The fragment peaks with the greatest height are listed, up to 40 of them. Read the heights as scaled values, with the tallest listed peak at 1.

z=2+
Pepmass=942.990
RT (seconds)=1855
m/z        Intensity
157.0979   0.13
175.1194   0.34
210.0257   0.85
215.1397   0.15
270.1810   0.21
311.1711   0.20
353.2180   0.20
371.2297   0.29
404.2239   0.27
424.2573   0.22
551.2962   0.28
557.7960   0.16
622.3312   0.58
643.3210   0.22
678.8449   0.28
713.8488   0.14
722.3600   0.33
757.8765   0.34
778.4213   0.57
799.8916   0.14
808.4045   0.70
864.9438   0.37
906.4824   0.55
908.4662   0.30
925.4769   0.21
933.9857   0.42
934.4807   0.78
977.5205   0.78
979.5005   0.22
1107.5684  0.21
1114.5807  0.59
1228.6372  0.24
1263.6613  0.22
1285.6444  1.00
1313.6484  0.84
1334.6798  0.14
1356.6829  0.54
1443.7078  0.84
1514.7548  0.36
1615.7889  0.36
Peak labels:
* 175.12 = y1 +R
* 404.22 = y4 +SAA
* 551.30 = y5 +F
* 622.33 = y6 +A
* 778.42 = y8 +GV
* 906.48 = y9 +Q
* 977.52 = y10 +A
* 1114.58 = y11 +H
* 557.80 = y11++
* 1228.64 = y12 +N
* 1285.64 = y13 +G
* 643.32 = y13++
* 1356.68 = y14 +A
* 678.84 = y14++
* 1443.71 = y15 +S
* 722.36 = y15++
* 1514.75 = y16 +A
* 757.88 = y16++
* 1615.79 = y17 +T
* 808.40 = y17++
* 864.94 = y18++ +I
* 157.10 = b2 +GV
* 270.18 = b3 +I
* 371.23 = b4 +T
* 908.47 = b10
* 979.50 = b11 +A
* 1107.57 = b12 +Q
* 1263.66 = b14 +GV
* 1334.68 = b15 +A
* 713.85 = y15-NH3++
* 799.89 = y17-NH3++
* 353.22 = b4-H2O
* 424.26 = b5-H2O
* 933.99 = precursor-H2O++
* 934.48 = precursor-NH3++
* 215.14 = int. IT
Candidate: GVITASAGNHAQGVAFSAAR
Chance of being right: 0.99
PTMs: none; Elemental formula: C80H129N27O26; Monoisotopic mass: 1883.9602 Da; Matched intensity: 87%; Precursor neutral mass: 1883.965 Da; Order not shown by the fragments: G1-V2, G13-V14, S17-A19

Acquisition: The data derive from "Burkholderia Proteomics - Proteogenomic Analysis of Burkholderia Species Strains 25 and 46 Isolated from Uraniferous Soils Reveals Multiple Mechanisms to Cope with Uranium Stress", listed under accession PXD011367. The origin of the sample is Burkholderia sp. H5.7(2011). The sample: strain: SRS-46; genome: SAMN08567954; material: cells; treatment: untreated (no uranium); dose: 0 µM uranium; time: 1 day; medium: 4 M medium with 0.04% yeast extract. Proteolytic enzyme: trypsin. The mass spectrometer used for acquisition was Q Exactive.